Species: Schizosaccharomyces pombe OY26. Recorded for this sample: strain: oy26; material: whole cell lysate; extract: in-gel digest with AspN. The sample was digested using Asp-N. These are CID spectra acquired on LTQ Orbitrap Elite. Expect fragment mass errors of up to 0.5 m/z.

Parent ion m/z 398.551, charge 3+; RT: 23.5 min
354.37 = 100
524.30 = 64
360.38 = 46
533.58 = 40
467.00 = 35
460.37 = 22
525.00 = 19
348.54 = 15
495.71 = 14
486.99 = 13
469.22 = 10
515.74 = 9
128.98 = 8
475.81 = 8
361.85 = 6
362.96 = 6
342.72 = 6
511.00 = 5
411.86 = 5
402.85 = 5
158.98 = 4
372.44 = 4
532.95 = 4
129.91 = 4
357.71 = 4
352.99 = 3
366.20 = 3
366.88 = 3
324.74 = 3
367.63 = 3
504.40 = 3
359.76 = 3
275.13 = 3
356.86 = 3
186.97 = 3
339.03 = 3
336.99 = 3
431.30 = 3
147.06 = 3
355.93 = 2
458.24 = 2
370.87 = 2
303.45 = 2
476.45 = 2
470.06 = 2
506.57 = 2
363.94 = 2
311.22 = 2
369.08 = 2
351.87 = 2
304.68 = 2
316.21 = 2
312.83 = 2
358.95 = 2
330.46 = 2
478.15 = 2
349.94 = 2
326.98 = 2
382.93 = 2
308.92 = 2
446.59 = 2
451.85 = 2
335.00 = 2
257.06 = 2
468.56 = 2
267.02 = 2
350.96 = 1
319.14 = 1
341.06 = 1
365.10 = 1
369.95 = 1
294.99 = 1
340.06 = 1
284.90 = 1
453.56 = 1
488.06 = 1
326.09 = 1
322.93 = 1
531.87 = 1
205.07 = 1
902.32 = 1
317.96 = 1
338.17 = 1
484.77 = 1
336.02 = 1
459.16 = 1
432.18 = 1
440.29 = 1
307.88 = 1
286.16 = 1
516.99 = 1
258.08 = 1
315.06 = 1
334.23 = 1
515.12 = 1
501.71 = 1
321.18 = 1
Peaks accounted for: 128.98: y1-H2O; 147.06: y1; 186.97: b2; 275.13: y2; 354.37: y9-H2O+++; 360.38: b6++ or y9+++; 458.24: y4-NH3; 460.37: b8++; 467.00: y7-H2O++; 475.81: y7++; 495.71: y8-H2O++ or y8-NH3++; 504.40: y8++; 515.74: b9-NH3++ or b9-H2O++; 524.30: b9++
Interpretation: DAGYRRAEKK
Reliability: almost certain, 98%
Modifications: none
Elemental formula: C50H84N18O16
Bonds covered: 4 of 9
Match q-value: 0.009
Observed mass: 1192.631 Da